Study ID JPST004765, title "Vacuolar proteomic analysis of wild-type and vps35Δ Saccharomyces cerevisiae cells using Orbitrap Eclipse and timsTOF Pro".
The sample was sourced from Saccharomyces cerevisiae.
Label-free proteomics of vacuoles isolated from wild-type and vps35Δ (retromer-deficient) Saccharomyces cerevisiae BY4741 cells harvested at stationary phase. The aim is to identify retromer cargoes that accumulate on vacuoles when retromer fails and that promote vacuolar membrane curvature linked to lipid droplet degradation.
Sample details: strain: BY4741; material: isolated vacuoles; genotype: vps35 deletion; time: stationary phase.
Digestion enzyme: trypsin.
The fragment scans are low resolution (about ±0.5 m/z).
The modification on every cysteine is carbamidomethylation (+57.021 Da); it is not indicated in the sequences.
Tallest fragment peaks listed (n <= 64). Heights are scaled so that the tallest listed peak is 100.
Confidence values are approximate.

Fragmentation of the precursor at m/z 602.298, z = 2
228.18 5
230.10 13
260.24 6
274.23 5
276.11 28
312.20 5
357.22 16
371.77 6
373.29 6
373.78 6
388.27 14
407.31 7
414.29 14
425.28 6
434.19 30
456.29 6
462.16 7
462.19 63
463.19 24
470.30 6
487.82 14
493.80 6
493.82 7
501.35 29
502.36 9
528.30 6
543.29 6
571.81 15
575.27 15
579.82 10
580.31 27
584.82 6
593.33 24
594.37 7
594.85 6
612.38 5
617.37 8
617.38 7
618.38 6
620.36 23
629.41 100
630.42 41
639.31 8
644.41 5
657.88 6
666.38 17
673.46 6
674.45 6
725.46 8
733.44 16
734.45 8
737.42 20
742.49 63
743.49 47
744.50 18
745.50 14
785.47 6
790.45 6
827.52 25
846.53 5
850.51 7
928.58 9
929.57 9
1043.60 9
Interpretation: CDWLQINVR
Estimated probability: 99%
Not ruled out: none
Modifications: only the fixed ones
Chemical formula: C52H82N16O15S
Monoisotopic mass: 1202.5866 Da
Bonds covered: 7 of 8
Protein match: ER-derived vesicles protein ERV41 (ERV41, Q04651)
Location: 77-85
Organism: Saccharomyces cerevisiae
Measured neutral mass: 1202.581 Da
Order taken from the database: V8-R9
Matched peaks: 274.23: y2, 276.11: b2, 371.77: y6^2+, 388.27: y3, 434.19: a3, 462.19: b3, 463.19: b3 iso1, 501.35: y4, 502.36: y4 iso1, 575.27: b4, 593.33: prec-18^2+, 612.38: y5-17, 629.41: y5, 630.42: y5 iso1, 725.46: y6-17, 742.49: y6, 928.58: y7, 1043.60: y8